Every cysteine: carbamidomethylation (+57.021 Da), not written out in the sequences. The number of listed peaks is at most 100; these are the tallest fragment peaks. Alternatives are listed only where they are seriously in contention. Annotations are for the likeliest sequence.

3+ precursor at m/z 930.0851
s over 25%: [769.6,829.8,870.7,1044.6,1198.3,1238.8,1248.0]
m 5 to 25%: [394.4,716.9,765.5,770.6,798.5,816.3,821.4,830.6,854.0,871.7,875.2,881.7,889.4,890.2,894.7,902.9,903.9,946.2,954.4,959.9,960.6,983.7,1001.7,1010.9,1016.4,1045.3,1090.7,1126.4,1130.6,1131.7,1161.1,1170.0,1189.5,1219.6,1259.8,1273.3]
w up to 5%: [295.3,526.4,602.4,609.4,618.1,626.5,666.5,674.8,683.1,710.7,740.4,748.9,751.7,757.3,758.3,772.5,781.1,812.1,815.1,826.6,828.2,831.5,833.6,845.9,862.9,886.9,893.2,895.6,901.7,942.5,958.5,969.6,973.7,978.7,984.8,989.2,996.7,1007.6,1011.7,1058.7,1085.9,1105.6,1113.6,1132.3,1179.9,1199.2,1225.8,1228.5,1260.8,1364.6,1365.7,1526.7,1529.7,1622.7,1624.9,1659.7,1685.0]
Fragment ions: 769.6 y7, 870.7 y8 +T, 983.7 y9 +L, 1130.6 y10 +F, 1259.8 y11 +E, 1016.4 y17++, 1044.6 y18++ +G, 1126.4 y19++ +Y, 1170.0 y20++ +S, 1198.3 y21++ +G, 1248.0 y22++ +V, 295.3 b2 +FM(ox), 394.4 b3 +V, 758.3 b7, 1529.7 b13, 765.5 b13++, 829.8 b14++ +E, 959.9 b16++ +FL, 1010.9 b17++ +T, 1273.3 b22++, 1238.8 y22-H2O++, 740.4 b7-H2O, 1090.7 b10-H2O, 1001.7 b17-H2O++, 1189.5 y21-H2O++ or y21-NH3++, 770.6 y7 M+1, 871.7 y8 M+1, 984.8 y9 M+1, 1131.7 y10 M+1, 1260.8 y11 M+1
Match: FM(ox)VGSYGPRPEEYEFLTPVEEAPK (confident, 99%)
PTMs: oxidation on M2
Monoisotopic mass: 2787.3102 Da
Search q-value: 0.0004
Taxon: Homo sapiens
Observed mass: 2787.233 Da
Termini: one end was not made by the enzyme
Order not shown by the fragments: F1-M2, P8-Y13, P18-A22, P23-K24

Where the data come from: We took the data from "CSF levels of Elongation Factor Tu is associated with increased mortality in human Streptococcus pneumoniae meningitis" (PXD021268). Sample from Homo sapiens. Conditions of this sample: material: cerebrospinal fluid; clinical group: pneumococcal meningitis; time: hospital admission, before antibiotics. Proteins were proteolysed with trypsin. The instrument in this experiment was LTQ Orbitrap; ions were fragmented by CID. The fragment scans are low resolution (about ±0.5 m/z).